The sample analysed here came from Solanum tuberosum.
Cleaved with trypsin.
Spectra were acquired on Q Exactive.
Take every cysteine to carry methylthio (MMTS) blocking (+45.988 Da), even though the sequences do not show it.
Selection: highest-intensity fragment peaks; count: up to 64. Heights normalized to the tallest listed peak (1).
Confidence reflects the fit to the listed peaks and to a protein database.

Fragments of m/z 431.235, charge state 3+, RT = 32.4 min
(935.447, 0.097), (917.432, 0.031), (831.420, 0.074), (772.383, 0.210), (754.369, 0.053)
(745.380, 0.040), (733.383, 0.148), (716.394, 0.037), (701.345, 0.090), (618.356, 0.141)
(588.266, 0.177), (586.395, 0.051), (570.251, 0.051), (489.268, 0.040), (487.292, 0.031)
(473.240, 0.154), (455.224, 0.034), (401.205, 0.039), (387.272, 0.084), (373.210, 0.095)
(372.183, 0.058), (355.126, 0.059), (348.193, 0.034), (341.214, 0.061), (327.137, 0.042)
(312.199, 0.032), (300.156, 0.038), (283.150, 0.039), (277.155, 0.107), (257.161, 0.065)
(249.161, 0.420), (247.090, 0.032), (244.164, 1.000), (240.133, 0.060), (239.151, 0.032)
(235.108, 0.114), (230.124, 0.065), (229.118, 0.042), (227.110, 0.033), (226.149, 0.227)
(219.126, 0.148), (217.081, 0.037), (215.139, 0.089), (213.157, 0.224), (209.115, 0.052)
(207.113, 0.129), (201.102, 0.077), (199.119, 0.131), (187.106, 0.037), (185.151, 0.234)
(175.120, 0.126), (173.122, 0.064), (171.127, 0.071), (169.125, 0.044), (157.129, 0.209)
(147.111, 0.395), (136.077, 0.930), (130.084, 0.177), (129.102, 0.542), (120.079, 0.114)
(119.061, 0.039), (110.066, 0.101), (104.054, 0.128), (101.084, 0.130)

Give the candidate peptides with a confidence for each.
1) IYAIDTQKDPK, very strong

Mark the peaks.
147.111 -> y(1), 244.164 -> y(2), 487.292 -> y(4), 716.394 -> y(6), 831.420 -> y(7), 277.155 -> b(2), 348.193 -> b(3), 129.102 -> y(1)-H2O, 130.084 -> y(1)-NH3, 249.161 -> a(2), 300.156 -> internal AID, 401.205 -> internal AIDT, 136.077 -> imm Y

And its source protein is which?
Selenium-binding protein (KY290_037859, A0ABQ7TXY6), residues 120 to 130; the same sequence is also encoded elsewhere (other genes: 2).

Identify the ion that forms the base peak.
The signal at m/z 244.164 corresponds to y(2), namely the last 2 residues (PK), charge 1+.

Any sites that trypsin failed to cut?
The sequence shows 1: after K8.

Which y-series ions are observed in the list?
y1, y2, y4, y6 and y7.